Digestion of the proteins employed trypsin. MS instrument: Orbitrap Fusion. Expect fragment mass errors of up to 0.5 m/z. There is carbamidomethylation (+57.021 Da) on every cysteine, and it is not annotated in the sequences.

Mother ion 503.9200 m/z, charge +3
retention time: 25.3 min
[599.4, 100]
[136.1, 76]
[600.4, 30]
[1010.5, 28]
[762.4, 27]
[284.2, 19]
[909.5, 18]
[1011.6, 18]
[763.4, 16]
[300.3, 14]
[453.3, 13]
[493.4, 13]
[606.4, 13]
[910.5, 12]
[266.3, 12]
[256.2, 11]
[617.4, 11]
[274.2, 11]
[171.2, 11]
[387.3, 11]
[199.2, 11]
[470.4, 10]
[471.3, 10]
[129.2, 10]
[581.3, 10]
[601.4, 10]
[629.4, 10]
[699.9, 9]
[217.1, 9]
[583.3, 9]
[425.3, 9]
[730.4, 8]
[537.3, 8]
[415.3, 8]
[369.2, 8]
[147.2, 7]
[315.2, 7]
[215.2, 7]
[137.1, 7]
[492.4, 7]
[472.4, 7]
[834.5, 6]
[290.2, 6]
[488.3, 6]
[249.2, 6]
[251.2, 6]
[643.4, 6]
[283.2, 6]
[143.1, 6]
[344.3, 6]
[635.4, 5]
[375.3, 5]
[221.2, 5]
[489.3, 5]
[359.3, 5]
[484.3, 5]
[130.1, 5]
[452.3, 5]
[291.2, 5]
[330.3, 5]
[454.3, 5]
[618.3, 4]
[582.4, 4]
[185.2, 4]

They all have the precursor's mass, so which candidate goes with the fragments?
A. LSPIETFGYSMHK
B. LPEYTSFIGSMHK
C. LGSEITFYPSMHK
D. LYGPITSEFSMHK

C

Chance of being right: 99%
Ions assigned: 147.2 [y1]; 284.2 [y2]; 415.3 [y3]; 599.4 [y5]; 300.3 [y5++]; 762.4 [y6]; 909.5 [y7]; 1010.5 [y8]; 171.2 [b2]; 387.3 [b4]; 129.2 [y1-H2O]; 266.3 [y2-H2O]; 484.3 [y4-H2O]; 581.3 [y5-H2O]; 369.2 [b4-H2O]; 583.3 [b6-H2O]; 730.4 [b7-H2O]; 359.3 [a4]; 136.1 [imm(Y)]; 600.4 [y5 M+1]; 763.4 [y6 M+1]; 910.5 [y7 M+1]; 1011.6 [y8 M+1]